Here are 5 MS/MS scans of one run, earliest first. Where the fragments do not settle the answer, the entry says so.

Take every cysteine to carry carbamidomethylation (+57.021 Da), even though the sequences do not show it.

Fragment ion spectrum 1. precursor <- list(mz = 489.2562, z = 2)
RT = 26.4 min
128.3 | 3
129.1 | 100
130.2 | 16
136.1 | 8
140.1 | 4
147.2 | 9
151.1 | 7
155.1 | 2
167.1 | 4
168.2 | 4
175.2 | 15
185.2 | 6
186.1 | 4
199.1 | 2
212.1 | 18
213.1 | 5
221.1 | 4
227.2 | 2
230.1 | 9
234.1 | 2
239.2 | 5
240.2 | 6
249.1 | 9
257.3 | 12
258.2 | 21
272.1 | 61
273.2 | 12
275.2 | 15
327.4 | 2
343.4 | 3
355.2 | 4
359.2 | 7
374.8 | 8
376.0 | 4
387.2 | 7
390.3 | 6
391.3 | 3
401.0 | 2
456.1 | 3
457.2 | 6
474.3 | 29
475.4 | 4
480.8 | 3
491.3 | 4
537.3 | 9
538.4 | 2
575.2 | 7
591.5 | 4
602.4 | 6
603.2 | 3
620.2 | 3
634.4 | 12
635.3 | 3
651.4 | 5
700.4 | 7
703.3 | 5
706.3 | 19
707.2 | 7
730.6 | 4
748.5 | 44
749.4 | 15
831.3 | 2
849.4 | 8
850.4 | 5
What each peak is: 175.2 (y1 +R), 272.1 (y2 +P), 849.4 (y7), 258.2 (b2 +KE), 706.3 (b6), 703.3 (y6-NH3), 240.2 (b2-H2O), 230.1 (a2), 136.1 (imm. Y), 707.2 (b6 iso1), 850.4 (y7 iso1)
Rank 1: KEVGYEPR (outside chance); alternatively GLTAFTDPR (outside chance)
More than one peptide fits the precursor and some of the fragments.
Neutral mass: 976.498 Da

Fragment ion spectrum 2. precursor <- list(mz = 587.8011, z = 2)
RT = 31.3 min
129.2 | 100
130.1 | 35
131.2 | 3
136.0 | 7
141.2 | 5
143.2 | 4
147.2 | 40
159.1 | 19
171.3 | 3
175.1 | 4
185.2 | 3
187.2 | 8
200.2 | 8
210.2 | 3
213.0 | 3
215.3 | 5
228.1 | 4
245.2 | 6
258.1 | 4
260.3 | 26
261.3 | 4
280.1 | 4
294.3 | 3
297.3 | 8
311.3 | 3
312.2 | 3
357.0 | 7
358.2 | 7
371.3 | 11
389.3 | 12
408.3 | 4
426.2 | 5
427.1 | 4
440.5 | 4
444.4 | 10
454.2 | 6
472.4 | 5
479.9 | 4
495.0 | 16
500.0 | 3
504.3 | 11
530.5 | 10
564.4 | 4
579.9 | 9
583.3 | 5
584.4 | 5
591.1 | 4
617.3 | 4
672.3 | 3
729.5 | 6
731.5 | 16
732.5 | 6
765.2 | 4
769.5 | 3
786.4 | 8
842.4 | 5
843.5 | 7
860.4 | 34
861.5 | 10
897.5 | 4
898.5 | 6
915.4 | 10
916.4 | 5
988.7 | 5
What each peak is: none
Rank 1: unassigned
Neutral mass: 1173.588 Da

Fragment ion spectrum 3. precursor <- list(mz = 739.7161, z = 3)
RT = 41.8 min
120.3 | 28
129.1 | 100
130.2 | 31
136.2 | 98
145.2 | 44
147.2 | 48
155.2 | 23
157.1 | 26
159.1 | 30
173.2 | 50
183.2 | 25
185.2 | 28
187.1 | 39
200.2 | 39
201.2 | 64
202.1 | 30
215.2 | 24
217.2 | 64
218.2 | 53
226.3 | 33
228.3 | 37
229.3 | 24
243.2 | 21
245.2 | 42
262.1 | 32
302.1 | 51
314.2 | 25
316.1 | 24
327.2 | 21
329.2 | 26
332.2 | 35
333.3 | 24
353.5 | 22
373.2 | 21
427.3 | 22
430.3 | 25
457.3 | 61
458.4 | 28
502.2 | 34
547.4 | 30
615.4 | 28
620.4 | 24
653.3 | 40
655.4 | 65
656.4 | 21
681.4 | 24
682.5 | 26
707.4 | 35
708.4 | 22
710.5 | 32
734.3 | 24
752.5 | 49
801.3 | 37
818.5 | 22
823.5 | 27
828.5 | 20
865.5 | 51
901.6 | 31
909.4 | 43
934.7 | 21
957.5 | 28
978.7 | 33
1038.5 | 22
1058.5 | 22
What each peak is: 147.2 (y1 +K), 430.3 (y4 +PSV), 655.4 (y7 +PGA), 681.4 (b5), 828.5 (b6 +F), 1058.5 (b8 +ET), 129.1 (a1 or y1-H2O), 818.5 (y8 or y15++), 957.5 (b7 or y17++), 120.3 (imm. F), 136.2 (imm. Y), 656.4 (y7 iso1)
Rank 1: RFDYVFETVNKYPGAPSVK (probable)
Mods: none | Neutral mass: 2216.126 Da

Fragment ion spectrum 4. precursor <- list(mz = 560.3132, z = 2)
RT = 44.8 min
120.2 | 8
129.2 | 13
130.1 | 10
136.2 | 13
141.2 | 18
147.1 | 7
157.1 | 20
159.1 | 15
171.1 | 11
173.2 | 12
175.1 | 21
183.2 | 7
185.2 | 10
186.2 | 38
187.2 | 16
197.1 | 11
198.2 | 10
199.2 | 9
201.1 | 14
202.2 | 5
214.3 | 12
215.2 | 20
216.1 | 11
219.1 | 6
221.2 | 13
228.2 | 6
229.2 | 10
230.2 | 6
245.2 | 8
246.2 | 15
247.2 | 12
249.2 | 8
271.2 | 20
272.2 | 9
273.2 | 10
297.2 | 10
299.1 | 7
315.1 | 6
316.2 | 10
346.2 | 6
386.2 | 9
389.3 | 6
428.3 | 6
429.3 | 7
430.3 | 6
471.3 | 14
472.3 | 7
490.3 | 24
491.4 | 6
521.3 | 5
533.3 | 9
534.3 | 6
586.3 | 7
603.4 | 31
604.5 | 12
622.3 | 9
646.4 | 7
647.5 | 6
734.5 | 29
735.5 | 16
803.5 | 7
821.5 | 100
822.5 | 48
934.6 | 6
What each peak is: 175.1 (y1 +R), 734.5 (y6), 934.6 (y8 +AE), 186.2 (b2 +KG), 386.2 (b4 +AE), 586.3 (b6 +VT), 157.1 (y1-H2O), 271.2 (y2-NH3), 229.2 (a3), 735.5 (y6 iso1)
Rank 1: KGAEVTM[+15.9949]VIR (uncertain)
Neutral mass: 1118.612 Da

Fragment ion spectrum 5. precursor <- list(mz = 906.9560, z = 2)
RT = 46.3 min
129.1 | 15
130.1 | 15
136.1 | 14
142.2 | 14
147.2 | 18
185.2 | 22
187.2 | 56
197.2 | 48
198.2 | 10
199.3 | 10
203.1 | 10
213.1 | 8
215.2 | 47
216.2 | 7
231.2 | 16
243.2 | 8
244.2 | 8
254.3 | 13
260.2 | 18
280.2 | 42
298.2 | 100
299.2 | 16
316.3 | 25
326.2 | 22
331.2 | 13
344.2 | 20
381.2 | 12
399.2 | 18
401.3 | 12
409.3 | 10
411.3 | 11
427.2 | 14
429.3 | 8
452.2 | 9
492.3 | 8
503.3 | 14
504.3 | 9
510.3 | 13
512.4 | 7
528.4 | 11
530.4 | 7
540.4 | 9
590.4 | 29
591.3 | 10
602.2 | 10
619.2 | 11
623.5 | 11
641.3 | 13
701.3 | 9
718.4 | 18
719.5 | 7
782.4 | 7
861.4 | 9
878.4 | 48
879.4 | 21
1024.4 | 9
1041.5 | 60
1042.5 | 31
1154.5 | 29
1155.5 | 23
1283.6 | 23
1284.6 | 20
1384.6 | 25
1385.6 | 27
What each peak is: none
Rank 1: not identified
Neutral mass: 1811.897 Da

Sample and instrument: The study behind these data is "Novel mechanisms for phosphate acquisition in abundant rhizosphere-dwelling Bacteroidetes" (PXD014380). Origin (species): Flavobacterium sp. 316. Experimental condition: strain: DSM2064 (UW101); treatment: phosphate replete; dose: 1.4 mM KH2PO4; medium: Minimal A medium with glucose. The digesting enzyme was trypsin. Instrument | Orbitrap Fusion ETD. Fragment m/z values are accurate only to about 0.5.